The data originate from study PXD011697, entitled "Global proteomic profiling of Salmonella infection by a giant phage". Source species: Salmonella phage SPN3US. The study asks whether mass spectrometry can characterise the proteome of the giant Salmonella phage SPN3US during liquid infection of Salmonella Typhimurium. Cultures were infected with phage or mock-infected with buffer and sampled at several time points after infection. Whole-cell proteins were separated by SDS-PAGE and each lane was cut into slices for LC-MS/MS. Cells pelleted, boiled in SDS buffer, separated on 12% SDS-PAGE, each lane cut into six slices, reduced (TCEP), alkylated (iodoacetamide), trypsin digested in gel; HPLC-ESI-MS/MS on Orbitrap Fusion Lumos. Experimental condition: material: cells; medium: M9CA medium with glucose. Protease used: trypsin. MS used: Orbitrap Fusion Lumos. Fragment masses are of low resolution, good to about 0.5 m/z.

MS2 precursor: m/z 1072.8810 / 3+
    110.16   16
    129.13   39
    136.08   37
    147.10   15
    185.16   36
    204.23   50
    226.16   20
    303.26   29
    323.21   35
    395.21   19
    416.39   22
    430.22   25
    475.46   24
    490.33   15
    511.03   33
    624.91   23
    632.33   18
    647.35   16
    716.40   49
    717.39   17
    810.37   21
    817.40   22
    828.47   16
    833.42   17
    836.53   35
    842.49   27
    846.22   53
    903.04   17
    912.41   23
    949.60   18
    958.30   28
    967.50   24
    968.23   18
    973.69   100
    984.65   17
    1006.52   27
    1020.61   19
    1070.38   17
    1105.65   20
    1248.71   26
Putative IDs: {"GSERPPVLLALDYN[Deamidated]PTGDKDAPVYAC[Carbamidomethyl]LVGK": "possible", "GSERPPVLLALDYNPTGDKDAPVYAC[Carbamidomethyl]LVGK selected as M+1": "possible"}
Either deamidation, or the instrument picked a heavier isotope.
Fragment annotation under the best match: 129.13 y1-18, 136.08 imm. Y, 147.10 y1, 204.23 y2, 303.26 y3, 416.39 y4, 430.22 b4, 475.46 b9^2, 511.03 b10^2, 624.91 b12^2, 647.35 y6, 810.37 y7, 836.53 b8, 846.22 y16^2, 949.60 b9, 1006.52 y9, 1020.61 b10, 1070.38 b20^2, 1248.71 b12